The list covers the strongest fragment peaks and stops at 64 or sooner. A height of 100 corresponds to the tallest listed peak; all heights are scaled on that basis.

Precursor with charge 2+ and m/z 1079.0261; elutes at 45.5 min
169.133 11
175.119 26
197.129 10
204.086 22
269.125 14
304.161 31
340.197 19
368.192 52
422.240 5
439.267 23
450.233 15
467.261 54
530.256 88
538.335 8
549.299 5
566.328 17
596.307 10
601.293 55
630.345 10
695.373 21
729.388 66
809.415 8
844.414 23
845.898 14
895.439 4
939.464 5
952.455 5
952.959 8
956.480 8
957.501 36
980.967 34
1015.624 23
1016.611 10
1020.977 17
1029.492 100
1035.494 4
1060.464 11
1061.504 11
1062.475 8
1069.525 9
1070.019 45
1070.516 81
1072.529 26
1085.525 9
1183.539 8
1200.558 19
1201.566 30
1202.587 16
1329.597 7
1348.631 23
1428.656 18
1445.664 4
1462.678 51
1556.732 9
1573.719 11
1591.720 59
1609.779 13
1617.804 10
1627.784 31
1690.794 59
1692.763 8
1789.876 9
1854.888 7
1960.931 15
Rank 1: VPGNVVENFEDIDKAPEER [very high]
Elemental formula: C93H145N25O34 | Matched intensity: 87% | Backbone bonds with an ion: 17 of 18 | Precursor neutral mass: 2156.038 Da | Residues whose order the peaks leave open: P16-E17
Assignments:
169.133,a(2)
175.119,y(1)
197.129,b(2)
269.125,int. PGN
304.161,y(2)
340.197,a(4)
368.192,b(4)
439.267,a(5)
450.233,b(5)-NH3
467.261,b(5)
530.256,y(4)
538.335,a(6)
549.299,b(6)-NH3
566.328,b(6)
596.307,int. PGNVVE
601.293,y(5)
695.373,b(7)
729.388,y(6)
809.415,b(8)
844.414,y(7)
845.898,y(14)^2
895.439,y(15)^2
939.464,b(9)-NH3
952.455,y(16)^2
952.959,y(16)^2 isotope
956.480,b(9)
957.501,y(8)
980.967,y(17)^2
1020.977,y(18)-NH3^2
1029.492,y(18)^2
1070.019,precursor-H2O^2
1070.516,precursor-NH3^2
1072.529,y(9)
1085.525,b(10)
1200.558,b(11)
1201.566,y(10)
1348.631,y(11)
1428.656,b(13)
1445.664,y(12)-NH3
1462.678,y(12)
1573.719,y(13)-H2O
1591.720,y(13)
1609.779,b(15)-H2O
1627.784,b(15)
1690.794,y(14)
1960.931,y(17)

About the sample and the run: Protein cleavage by trypsin.